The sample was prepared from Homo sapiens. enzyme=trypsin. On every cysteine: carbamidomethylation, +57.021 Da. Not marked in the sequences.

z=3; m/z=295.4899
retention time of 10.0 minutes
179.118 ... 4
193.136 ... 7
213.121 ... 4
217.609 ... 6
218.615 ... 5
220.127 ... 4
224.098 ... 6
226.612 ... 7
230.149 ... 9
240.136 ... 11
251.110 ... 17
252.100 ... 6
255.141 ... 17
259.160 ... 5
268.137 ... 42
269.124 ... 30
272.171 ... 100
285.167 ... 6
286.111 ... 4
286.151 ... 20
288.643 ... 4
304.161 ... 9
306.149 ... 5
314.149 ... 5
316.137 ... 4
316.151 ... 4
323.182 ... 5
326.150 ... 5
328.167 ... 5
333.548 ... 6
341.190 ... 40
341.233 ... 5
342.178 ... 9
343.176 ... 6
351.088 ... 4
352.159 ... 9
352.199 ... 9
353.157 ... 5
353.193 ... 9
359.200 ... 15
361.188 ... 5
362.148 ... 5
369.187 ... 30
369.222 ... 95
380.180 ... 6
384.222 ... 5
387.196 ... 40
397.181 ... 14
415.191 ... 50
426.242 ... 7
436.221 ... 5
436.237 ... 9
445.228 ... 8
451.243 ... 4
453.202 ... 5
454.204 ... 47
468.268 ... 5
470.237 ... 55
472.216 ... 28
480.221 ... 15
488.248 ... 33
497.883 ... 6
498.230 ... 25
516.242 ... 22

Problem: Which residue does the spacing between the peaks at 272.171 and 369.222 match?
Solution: Peak-to-peak difference 97.051; matches proline (P), residue mass 97.053.

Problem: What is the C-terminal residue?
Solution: R (arginine).

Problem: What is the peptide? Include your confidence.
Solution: ERETPPR - fairly high

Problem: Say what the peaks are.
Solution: y2 = 272.17, y3 = 369.22, b2 = 286.15, b3 = 415.19, b4 = 516.24, y2-NH3 = 255.14, y3-NH3 = 352.20, b2-H2O = 268.14, b2-NH3 = 269.12, b3-H2O = 397.18, b4-H2O = 498.23, a3 = 387.20, a4 = 488.25

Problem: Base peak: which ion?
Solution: The ion at m/z 272.171 is y2, corresponding to the last 2 residues (PR), charge 1+.

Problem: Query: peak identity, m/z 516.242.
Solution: m/z 516.242 represents b4, namely the first 4 residues (ERET), charge 1+.

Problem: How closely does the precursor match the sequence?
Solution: Calculation gives m/z 295.4910, hence an error of -3.7 ppm.